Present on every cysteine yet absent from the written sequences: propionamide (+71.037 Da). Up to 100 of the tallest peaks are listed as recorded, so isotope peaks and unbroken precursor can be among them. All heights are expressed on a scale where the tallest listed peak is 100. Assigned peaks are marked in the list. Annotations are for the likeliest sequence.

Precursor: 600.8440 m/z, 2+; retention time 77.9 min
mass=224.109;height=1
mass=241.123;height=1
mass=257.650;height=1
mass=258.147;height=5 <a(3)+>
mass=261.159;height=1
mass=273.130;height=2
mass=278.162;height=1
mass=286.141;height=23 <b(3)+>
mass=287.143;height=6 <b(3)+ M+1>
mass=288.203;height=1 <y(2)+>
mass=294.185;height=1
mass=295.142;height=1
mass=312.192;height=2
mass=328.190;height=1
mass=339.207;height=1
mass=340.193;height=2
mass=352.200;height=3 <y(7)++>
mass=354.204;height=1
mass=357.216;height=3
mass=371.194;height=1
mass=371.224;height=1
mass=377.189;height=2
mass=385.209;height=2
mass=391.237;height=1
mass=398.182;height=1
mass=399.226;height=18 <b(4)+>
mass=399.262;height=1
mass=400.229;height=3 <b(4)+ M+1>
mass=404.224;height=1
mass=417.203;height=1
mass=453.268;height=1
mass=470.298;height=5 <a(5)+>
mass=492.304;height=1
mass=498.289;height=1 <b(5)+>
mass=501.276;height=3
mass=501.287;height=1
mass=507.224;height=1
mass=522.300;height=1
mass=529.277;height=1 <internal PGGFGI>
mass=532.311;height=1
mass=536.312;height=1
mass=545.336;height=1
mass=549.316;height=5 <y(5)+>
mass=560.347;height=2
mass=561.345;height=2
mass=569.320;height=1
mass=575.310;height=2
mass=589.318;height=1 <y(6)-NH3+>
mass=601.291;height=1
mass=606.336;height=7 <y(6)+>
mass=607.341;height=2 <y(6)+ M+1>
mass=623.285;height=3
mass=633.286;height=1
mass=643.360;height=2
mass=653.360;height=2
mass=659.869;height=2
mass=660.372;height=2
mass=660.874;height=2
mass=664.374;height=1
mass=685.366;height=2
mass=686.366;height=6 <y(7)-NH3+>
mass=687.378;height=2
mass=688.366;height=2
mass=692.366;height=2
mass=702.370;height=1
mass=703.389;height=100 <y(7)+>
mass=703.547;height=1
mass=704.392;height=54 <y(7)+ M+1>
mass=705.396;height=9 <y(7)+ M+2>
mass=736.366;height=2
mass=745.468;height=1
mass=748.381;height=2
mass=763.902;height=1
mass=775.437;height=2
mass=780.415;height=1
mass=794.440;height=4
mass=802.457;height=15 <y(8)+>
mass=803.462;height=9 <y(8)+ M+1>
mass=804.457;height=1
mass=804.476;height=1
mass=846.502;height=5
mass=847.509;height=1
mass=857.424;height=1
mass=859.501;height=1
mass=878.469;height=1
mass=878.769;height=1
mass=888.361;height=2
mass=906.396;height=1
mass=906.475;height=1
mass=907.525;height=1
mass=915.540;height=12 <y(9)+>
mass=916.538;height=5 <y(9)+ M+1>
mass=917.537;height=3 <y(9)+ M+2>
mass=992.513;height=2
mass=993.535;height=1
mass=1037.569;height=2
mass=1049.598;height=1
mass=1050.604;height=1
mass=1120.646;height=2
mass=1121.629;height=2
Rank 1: DGILVPGGFGIR
Conf.: 0.99
PTMs: none
Molecular formula: C55H89N15O15
Monoisotopic mass: 1199.6663 Da
Precursor mass error: +6.0 ppm
From protein: CTP synthase 2 (CTPS2, Q9NRF8)
Location: 365-376
Species: Homo sapiens

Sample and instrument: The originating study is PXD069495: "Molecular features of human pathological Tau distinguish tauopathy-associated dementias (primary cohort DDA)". This sample is of Homo sapiens origin. Recorded for this sample: material: cerebral cortex; clinical group: Alzheimer disease; extract: sarkosyl-insoluble fraction. enzyme=trypsin. Instrument of acquisition: timsTOF Pro.